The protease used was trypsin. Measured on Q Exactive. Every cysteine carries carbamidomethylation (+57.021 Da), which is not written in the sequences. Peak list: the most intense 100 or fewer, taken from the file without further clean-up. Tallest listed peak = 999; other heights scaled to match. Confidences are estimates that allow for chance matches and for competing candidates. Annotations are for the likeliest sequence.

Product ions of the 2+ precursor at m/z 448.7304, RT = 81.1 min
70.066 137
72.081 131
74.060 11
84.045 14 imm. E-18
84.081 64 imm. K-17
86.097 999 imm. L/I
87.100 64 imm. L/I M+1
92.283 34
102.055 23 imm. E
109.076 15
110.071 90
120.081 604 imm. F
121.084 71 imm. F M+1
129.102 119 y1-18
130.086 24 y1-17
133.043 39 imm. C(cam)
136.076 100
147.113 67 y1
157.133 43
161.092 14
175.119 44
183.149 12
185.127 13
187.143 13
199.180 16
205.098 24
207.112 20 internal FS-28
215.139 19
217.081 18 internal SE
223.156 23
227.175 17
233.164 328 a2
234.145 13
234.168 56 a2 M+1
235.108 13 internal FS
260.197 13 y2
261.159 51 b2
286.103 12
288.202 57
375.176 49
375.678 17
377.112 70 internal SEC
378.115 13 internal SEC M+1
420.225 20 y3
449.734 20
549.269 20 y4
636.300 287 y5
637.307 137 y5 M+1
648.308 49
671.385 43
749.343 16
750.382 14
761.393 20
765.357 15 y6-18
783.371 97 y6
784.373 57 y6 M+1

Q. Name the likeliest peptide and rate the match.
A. LFSECIK, almost certain, 99%

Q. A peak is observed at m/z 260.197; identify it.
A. The peak at m/z 260.197 is y2: the last 2 residues (IK), charge 1+.